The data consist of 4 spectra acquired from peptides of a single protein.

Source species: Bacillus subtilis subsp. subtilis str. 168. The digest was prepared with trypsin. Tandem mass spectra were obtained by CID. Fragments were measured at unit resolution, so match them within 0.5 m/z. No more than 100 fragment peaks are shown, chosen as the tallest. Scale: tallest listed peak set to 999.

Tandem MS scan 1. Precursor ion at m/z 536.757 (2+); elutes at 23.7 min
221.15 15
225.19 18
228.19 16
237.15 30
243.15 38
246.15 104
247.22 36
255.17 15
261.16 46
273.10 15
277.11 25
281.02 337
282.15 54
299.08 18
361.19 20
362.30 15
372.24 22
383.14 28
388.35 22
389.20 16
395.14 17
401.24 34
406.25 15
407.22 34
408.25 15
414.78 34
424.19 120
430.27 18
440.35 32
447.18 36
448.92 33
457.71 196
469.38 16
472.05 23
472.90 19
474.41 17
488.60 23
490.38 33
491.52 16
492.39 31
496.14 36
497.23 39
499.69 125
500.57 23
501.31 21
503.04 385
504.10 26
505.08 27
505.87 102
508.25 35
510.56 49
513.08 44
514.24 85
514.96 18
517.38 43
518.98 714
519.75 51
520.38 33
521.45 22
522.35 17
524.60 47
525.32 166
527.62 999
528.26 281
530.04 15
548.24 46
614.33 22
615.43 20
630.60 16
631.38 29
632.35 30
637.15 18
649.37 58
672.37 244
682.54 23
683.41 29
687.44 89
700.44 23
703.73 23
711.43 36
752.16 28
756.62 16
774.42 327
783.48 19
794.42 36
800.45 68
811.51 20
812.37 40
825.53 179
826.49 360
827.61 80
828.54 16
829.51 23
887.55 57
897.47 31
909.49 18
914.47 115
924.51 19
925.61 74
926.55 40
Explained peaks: y2 +NK = 261.16; y3 +Y = 424.19; y4 +T = 525.32; y5 +F = 672.37; y6 +Q = 800.45; y7 +N = 914.47; y7 2+ = 457.71; b4 = 401.24; b5 +F = 548.24; b6 +T = 649.37; b7 +Y = 812.37; y2-H2O = 243.15; y3-NH3 = 407.22; y7-NH3 = 897.47; b4-H2O = 383.14; b6-H2O = 631.38; b6-NH3 = 632.35; b7-H2O = 794.42; prec-H2O 2+ = 527.62
Peptide: GTNQFTYNK
How sure: high, 99%
Alternatives: -

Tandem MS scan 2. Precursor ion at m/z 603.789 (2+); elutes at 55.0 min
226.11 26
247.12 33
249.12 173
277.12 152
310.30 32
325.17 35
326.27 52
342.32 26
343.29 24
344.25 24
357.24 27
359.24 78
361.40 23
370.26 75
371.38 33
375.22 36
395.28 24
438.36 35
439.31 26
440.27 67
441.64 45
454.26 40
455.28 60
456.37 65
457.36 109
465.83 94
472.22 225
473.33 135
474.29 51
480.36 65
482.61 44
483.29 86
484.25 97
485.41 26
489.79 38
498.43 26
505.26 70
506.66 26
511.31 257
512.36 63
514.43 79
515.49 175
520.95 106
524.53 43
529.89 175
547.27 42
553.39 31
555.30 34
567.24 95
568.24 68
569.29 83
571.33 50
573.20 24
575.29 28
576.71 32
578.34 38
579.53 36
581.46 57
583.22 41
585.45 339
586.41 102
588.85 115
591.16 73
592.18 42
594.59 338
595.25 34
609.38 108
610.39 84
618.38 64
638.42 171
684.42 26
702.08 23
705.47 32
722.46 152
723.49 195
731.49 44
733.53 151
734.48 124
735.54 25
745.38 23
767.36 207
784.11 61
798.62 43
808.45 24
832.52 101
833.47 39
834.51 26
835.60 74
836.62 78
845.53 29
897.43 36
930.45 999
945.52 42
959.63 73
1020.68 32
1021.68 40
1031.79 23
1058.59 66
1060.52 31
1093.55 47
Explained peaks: y2 +YK = 310.30; y6 = 638.42; y7 +E = 767.36; y8 +Y = 930.45; y8 2+ = 465.83; y9 +Y = 1093.55; b2 +LY = 277.12; b3 +Y = 440.27; b4 +E = 569.29; b8 = 897.43; b9 +Y = 1060.52; a2 = 249.12; prec-H2O 2+ = 594.59
Peptide: LYYEGDGVYK
How sure: high, 99%
Alternatives: -

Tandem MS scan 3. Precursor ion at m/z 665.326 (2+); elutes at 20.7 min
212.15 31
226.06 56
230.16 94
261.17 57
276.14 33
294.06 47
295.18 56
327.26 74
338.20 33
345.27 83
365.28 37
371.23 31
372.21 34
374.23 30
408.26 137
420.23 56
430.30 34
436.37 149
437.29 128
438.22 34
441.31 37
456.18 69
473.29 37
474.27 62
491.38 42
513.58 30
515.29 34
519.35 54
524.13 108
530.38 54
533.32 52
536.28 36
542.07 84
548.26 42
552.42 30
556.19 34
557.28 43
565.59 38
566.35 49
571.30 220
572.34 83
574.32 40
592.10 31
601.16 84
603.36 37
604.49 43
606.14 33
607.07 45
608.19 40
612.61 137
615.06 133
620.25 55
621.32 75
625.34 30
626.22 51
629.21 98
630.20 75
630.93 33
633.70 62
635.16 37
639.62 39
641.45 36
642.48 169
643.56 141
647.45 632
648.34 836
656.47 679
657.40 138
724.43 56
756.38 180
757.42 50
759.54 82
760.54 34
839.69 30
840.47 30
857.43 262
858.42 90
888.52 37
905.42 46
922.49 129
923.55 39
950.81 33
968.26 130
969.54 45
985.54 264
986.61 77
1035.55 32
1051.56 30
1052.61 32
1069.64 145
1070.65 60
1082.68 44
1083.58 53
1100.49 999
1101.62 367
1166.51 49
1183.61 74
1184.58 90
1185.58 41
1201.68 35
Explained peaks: y2 +NK = 261.17; y3 +F = 408.26; y4 +Y = 571.30; y5 +A = 642.48; y6 +N = 756.38; y7 +T = 857.43; y8 +Q = 985.54; y9 +D = 1100.49; y10 2+ +K = 615.06; b2 +TK = 230.16; b3 +D = 345.27; b4 +Q = 473.29; b5 +T = 574.32; b8 +NAY = 922.49; b9 +F = 1069.64; b10 +N = 1183.61; y5-NH3 = 625.34; b2-H2O = 212.15; b3-H2O = 327.26; b4-NH3 = 456.18; b5-NH3 = 557.28; b8-NH3 = 905.42; b9-H2O = 1051.56; b10-NH3 = 1166.51; prec-H2O 2+ = 656.47; y4 13C = 572.34; y6 13C = 757.42; y7 13C = 858.42; b8 13C = 923.55; y8 13C = 986.61; b9 13C = 1070.65; y9 13C = 1101.62
Peptide: TKDQTNAYFNK
How sure: high, 99%
Alternatives: -

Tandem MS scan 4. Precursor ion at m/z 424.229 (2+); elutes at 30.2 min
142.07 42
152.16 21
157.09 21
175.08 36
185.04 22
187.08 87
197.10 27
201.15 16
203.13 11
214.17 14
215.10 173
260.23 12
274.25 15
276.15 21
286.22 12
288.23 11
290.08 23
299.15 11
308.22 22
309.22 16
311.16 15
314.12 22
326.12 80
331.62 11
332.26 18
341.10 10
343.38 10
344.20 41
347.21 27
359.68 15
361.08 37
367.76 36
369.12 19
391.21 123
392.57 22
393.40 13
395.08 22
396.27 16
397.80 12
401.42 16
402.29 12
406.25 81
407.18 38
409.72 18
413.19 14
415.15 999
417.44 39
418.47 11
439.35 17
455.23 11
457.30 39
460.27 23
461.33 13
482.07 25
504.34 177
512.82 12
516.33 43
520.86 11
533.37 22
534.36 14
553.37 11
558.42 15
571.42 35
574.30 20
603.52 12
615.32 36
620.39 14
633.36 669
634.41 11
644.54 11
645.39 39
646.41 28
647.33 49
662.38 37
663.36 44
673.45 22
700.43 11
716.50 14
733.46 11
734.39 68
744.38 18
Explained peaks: y1 +R = 175.08; y2 +D = 290.08; y3 +T = 391.21; y4 +L = 504.34; y5 +E = 633.36; y6 +T = 734.39; y6 2+ = 367.76; b2 +LT = 215.10; b3 +E = 344.20; b4 +L = 457.30; b6 +TD = 673.45; y1-H2O = 157.09; y5-H2O = 615.32; b2-H2O = 197.10; b3-H2O = 326.12; a2 = 187.08; a6 = 645.39; prec-H2O 2+ = 415.15; y5 13C = 634.41
Peptide: LTELTDR
How sure: high, 99%
Alternatives: -

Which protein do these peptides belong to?
tRNA nuclease WapA (wapA, Q07833).